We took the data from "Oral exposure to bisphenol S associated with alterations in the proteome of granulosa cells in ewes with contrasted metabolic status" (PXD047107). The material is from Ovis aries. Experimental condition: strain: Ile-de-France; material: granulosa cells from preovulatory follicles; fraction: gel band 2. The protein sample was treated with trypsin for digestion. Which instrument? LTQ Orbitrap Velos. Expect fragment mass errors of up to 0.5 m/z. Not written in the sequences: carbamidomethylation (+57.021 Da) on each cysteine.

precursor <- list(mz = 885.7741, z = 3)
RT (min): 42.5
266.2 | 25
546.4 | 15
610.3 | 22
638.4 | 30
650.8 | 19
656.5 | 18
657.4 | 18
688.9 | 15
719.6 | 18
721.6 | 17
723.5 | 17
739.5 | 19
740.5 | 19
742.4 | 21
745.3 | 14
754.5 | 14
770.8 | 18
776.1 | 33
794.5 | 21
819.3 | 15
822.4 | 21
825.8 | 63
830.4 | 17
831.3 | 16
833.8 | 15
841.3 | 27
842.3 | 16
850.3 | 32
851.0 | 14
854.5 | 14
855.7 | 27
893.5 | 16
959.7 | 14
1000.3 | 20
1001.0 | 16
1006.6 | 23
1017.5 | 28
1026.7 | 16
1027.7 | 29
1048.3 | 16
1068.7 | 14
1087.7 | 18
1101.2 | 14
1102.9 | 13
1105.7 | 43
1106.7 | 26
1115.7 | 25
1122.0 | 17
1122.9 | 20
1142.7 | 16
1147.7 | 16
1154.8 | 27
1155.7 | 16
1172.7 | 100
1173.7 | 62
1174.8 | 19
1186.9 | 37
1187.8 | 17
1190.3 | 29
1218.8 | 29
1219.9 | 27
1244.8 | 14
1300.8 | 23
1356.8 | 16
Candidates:
#1 APDEEDHVLVLHKGNFDEALAAHK | very high
Monoisotopic mass: 2654.3089 Da
Order not shown by the fragments: A1-D6, N15-F16, E18-K24
Fragment assignments:
y7 739.5
y8 854.5
y10 1115.7
y11 1172.7
y12 1300.8
y13(2+) 719.6
y14(2+) 776.1
y15(2+) 825.8
y18(2+) 1000.3
b7 794.5
b8 893.5
b9 1006.6
b10 1105.7
b11 1218.8
b13(2+) 742.4
b10-H2O 1087.7
b3-H2O or y2-H2O 266.2
y21(2+) or b22(2+) 1186.9
b10 13C 1106.7
y11 13C 1173.7
b11 13C 1219.9